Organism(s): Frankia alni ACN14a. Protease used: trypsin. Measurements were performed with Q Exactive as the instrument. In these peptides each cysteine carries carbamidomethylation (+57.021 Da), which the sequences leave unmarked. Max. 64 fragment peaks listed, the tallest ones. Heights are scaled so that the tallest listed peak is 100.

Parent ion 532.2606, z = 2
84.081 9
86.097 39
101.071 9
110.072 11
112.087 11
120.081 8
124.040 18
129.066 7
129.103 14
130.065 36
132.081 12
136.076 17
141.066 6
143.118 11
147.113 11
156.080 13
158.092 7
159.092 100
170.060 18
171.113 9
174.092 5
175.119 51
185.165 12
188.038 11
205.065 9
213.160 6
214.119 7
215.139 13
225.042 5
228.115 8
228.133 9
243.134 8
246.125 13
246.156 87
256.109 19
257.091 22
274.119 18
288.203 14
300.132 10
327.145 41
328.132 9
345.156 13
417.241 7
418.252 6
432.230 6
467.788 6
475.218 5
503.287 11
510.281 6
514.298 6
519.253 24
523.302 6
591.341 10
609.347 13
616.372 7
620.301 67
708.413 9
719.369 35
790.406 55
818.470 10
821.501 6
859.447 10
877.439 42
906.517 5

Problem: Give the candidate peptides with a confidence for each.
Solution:
#1 WSAVTSADAR (near certain, 99%)

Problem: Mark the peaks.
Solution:
175.119: y(1)
246.156: y(2)
519.253: y(5)
620.301: y(6)
719.369: y(7)
790.406: y(8)
877.439: y(9)
274.119: b(2)
345.156: b(3)
158.092: y(1)-NH3
256.109: b(2)-H2O
327.145: b(3)-H2O
246.125: a(2)
143.118: AV-CO internal
171.113: AV internal
112.087: Imm-R-NH3
159.092: Imm-W

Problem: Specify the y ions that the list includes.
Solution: y1, y2, y5, y6, y7, y8 and y9.

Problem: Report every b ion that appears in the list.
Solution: b2 and b3.

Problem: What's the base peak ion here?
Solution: The peak at m/z 159.092 comes from Imm-W, that is, the immonium ion of tryptophan.